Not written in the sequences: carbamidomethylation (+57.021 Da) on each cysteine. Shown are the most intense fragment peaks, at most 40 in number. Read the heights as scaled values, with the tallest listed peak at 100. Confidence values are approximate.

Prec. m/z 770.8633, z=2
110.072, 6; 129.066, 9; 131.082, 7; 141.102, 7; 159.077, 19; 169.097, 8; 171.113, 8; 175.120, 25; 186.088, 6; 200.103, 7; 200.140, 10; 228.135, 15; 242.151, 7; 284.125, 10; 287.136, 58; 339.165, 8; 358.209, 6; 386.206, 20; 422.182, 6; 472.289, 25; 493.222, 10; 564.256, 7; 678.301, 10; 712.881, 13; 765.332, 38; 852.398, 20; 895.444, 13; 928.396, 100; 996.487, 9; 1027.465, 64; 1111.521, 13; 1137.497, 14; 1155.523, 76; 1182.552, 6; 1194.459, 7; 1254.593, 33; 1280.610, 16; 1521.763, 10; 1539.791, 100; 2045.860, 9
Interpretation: SAQVQVYSNAACSR
Match probability: 0.99
Modifications: only the fixed ones
Calculated monoisotopic mass: 1539.7100 Da
Intensity explained: 62%
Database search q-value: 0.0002
Protein: Trypsin (SRIMR7_10085, A0ABY3YYD2)
Measured neutral mass: 1539.712 Da
Matched peaks: 175.12 = y1, 422.18 = y3, 493.22 = y4, 564.26 = y5, 678.30 = y6, 765.33 = y7, 928.40 = y8, 1027.47 = y9, 1155.52 = y10, 1254.59 = y11, 159.08 = b2, 287.14 = b3, 386.21 = b4, 131.08 = a2, 358.21 = a4, 186.09 = int NA, 200.10 = int AQ, 200.14 = int QV-CO, 228.14 = int QV

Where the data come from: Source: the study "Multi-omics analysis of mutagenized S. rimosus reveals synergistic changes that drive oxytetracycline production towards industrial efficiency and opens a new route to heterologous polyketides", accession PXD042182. organism=Streptomyces rimosus subsp. rimosus. Sample details: material: cells. The proteins had been digested by trypsin. The spectra were recorded on Q Exactive HF. Processing: isotope clusters collapsed and converted to charge 1; other peaks left as measured.